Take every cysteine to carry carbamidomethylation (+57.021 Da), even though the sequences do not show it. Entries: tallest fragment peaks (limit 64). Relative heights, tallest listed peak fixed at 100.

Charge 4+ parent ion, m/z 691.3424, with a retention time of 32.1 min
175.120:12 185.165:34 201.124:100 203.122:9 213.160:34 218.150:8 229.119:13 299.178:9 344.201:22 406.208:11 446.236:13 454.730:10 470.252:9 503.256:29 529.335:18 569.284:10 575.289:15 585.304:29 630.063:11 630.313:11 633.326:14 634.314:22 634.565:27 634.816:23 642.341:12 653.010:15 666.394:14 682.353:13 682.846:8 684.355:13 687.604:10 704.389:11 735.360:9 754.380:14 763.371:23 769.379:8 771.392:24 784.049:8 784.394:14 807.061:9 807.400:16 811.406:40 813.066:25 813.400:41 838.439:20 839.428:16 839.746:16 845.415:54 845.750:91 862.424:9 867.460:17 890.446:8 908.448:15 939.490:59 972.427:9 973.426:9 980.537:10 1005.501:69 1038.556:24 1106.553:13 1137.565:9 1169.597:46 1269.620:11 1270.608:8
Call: DLPSSRPGTAGPTGAQYTPHSHQFPR
Confidence: strong
PTMs: none | Precursor error: +3.0 ppm | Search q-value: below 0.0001 | From protein: Regulatory-associated protein of mTOR (Rptor, Q8K4Q0) | Location: 900-925 | Species: Mus musculus | Neutral mass: 2761.340 Da | Order taken from the database: D1-L2, S5-G11, P12-T13, G14-Q16, H22-P25
Fragment annotation:
ion	m/z
a2	201.124
y24^3+ isotope	845.750
y8	1005.501
y24^3+	845.415
y23^3+ isotope	813.400
y8^2+	503.256
y24^4+ isotope	634.565
y23^3+	813.066
y6	771.392
y24^4+ 2nd isotope	634.816
y13^2+	763.371
y24^4+	634.314
y15^3+	575.289
y7	908.448
y9	1106.553
b2	229.119
y5	684.355
y1	175.120
y10	1269.620
y7^2+	454.730
y15^2+	862.424
y7-H2O	890.446
y22^3+	784.049
Likely interfering peptide: VIMVTGDHPITAK/2 at m/z 691.38, with b2 213.160, y2 218.150, b3 344.201, y5 529.335, y6 666.394, y8 838.439, y9 939.490, y10 1038.556, y11 1169.597

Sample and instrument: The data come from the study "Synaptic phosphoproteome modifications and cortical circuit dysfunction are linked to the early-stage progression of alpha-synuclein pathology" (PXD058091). Sample origin: Mus musculus. Conditions of this sample: strain: C57; material: sensorimotor cortex homogenate; treatment: alpha-synuclein preformed fibrils; time: 3 months post-injection; extract: phosphopeptide enrichment (PolyMAC). Digested with trypsin. Spectra were acquired by HCD fragmentation; the instrument was Orbitrap Fusion Lumos.